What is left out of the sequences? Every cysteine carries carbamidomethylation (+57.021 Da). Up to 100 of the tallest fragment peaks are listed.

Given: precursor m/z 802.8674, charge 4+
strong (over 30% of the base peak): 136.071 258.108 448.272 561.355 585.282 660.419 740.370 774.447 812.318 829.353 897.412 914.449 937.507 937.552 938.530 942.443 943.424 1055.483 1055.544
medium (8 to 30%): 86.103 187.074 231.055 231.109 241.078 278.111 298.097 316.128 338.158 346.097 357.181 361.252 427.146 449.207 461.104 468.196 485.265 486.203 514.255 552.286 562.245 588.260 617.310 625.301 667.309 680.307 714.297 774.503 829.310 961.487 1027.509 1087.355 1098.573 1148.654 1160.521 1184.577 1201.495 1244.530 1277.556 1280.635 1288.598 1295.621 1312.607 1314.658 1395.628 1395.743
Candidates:
1) FNHSVEDLLQEGEEADDDDIYNVLSTLK | 0.90
PTMs: none; Chemical formula: C138H210N34O54; Calculated mass: 3207.4732 Da; Precursor error: -10.2 ppm; Explained intensity: 28%; Source protein: Cohesin subunit SA-1 (STAG1, Q8WVM7); Position in protein: 669-696; Taxon: Homo sapiens; Measured neutral mass: 3207.440 Da
Explained peaks:
y4+	448.27
b4-H2O+	468.20
b4+	486.20
y5+	561.36
b5+	585.28
y6+	660.42
b7-NH3+	812.32
b7+	829.35
y8+	937.55
b8+	942.44
b11+	1312.61

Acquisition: Species of origin: Homo sapiens. Shotgun proteome profiling of a human induced pluripotent stem cell line using a long monolithic silica C18 column without prefractionation. Replicate injections were measured to build a protein database; no experimental comparison is designed. Tryptic peptides from 4 µg cell lysate, injected onto 2 m monolithic silica C18 capillary column (100 µm i.d.), 8 h gradient at 500 nL/min, TripleTOF 5600. The sample: material: induced pluripotent stem cells; strain: 32R1-P32. The proteins had been digested by trypsin. Measured on TripleTOF 5600.